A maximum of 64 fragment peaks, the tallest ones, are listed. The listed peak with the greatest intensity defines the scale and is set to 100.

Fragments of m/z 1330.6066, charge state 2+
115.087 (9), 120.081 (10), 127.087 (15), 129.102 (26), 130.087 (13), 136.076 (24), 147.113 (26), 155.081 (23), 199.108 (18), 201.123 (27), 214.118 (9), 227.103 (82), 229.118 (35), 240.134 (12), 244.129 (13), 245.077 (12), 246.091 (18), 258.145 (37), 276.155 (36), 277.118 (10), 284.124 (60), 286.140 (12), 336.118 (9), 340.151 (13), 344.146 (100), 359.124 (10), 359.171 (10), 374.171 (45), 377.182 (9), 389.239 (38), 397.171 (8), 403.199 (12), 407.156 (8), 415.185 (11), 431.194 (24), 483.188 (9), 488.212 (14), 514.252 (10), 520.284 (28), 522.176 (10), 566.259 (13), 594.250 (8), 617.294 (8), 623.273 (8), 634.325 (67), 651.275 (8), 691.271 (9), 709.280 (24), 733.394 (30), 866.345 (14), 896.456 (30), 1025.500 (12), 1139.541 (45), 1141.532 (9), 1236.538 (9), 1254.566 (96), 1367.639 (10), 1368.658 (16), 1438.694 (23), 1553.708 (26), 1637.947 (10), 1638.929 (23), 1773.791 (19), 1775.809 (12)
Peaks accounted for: 147.113 (y1 +K) | 276.155 (y2 +E) | 389.239 (y3 +I) | 520.284 (y4 +M) | 634.325 (y5 +N) | 733.394 (y6 +V) | 896.456 (y7 +Y) | 1025.500 (y8 +E) | 1139.541 (y9 +N) | 1254.566 (y10 +N(deam)) | 1367.639 (y11 +L) | 1438.694 (y12 +A) | 1553.708 (y13 +D) | 1773.791 (y15 +GY) | 229.118 (b2 +VE) | 344.146 (b3 +D) | 514.252 (b5 +LG) | 129.102 (y1-H2O) | 130.087 (y1-NH3) | 258.145 (y2-H2O) | 617.294 (y5-NH3) | 201.123 (a2) | 127.087 (int. GP-CO) | 155.081 (int. GP) | 199.108 (int. PE-CO) | 214.118 (int. VN) | 227.103 (int. PE) | 245.077 (int. ED) | 246.091 (int. NM) | 277.118 (int. EF) | 284.124 (int. GPE) | 286.140 (int. DLG) | 336.118 (int. GYD) | 374.171 (int. PEF) | 377.182 (int. YVN) | 407.156 (int. NEY) | 415.185 (int. EDLG) | 431.194 (int. GPEF) | 483.188 (int. FGYD) | 709.280 (int. PEFGYD) | 120.081 (F immonium) | 136.076 (Y immonium)
Potential peptides:
  VEDLGPEFGYDALN(deam)NEYVNMIEK 98%
Modified residues: deamidation on N14
Chemical formula: C118H174N26O42S
Calculated mass: 2659.2000 Da
Precursor error: -0.5 ppm
Intensity explained: 83%
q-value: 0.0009
Observed mass: 2659.199 Da

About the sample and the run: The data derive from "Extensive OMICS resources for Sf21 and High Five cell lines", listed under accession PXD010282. The study's record names Spodoptera frugiperda and Trichoplusia ni. Conditions of this sample: strain: Sf21; material: cells; extract: tryptic peptides, high pH reversed-phase prefractionated; method: MaxQuant Andromeda peak list, HCD FTMS. Peptides were generated by digestion with trypsin. The software merged each recognised isotope cluster into one peak at charge 1.